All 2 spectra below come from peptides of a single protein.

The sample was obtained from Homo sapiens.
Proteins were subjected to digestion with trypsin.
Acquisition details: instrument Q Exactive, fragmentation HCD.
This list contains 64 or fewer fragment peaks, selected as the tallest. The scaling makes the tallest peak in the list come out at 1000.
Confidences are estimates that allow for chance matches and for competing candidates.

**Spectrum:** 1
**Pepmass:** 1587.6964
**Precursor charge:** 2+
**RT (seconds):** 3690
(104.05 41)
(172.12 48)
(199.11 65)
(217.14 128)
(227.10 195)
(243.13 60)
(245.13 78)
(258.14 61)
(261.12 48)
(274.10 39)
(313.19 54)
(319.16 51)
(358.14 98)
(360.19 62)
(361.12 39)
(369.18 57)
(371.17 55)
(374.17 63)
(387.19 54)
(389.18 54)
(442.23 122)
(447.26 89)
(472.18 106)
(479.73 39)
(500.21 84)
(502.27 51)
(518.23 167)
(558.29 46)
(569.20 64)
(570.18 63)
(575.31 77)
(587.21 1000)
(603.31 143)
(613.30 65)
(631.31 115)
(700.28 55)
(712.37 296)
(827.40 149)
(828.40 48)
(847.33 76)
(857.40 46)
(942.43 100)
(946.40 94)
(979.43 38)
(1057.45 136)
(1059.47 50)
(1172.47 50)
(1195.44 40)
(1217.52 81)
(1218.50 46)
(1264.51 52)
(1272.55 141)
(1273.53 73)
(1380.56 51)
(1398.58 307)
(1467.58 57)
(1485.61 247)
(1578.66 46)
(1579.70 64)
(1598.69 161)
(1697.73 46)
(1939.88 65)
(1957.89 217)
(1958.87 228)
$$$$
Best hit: MLESGLPEMNDPYVLSPEDDDDHQKDGK, probability 99%
Peak labels: imm M (104.05), int(PE-CO) (199.11), a2 (217.14), int(PE) (227.10), int(LE) (243.13), b2 (245.13), int(SGL) (258.14), int(PY) (261.12), int(ESG) (274.10), y3 (319.16), int(PEM) (358.14), int(PYV) (360.19), int(MND) (361.12), b3 (374.17), int(LESG) (387.19), y4 (447.26), int(PEMN) (472.18), b5-H2O (500.21), b5 (518.23), y5-NH3 (558.29), y5 (575.31), int(PEMND) (587.21), a6 (603.31), b6-H2O (613.30), b6 (631.31), y6 (712.37), y7 (827.40), b8 (857.40), y8 (942.43), y17^2 (979.43), y9 (1057.45), y10 (1172.47), b11 (1217.52), y22^2 (1272.55), y12-H2O (1380.56), y12 (1398.58), y13-H2O (1467.58), y13 (1485.61), y14 (1598.69), y17-H2O (1939.88), y17 (1957.89)

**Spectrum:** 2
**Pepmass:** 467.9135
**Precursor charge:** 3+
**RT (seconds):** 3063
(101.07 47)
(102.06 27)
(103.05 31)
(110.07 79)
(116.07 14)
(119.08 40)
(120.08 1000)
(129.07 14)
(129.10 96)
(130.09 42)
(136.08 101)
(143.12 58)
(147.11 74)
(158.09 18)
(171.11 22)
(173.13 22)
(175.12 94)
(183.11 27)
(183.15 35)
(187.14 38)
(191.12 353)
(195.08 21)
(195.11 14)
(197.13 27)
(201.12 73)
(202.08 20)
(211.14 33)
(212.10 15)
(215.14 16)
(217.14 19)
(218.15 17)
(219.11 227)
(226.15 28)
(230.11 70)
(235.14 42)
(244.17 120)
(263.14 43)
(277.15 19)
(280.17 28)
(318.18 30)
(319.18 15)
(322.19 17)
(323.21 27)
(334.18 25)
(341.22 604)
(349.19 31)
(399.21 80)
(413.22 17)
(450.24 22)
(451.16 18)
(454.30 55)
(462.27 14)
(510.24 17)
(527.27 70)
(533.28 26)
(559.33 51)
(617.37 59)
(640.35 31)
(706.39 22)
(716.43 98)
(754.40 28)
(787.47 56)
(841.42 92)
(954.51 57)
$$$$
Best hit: AFTQLSNLQSHR, probability 99%
Peak labels: imm Q (101.07), imm H (110.07), imm F (120.08), y1-NH3 (158.09), int(LS-CO) (173.13), y1 (175.12), int(LS-H2O) (183.11), a2 (191.12), int(LS) (201.12), int(SN) (202.08), int(TQ-H2O) (212.10), b2 (219.11), int(TQ) (230.11), y3 (399.21), y4-NH3 (510.24), y4 (527.27), y9-NH3^2 (533.28), y5 (640.35), y6 (754.40), y7 (841.42), y8 (954.51)

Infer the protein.
Zinc finger protein 384 (ZNF384, Q8TF68).

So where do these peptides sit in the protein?
MLESGLPEMNDPYVLSPEDDDDHQKDGK (199-226), AFTQLSNLQSHR (383-394).

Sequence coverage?
7% coverage, from 40 of 577 residues.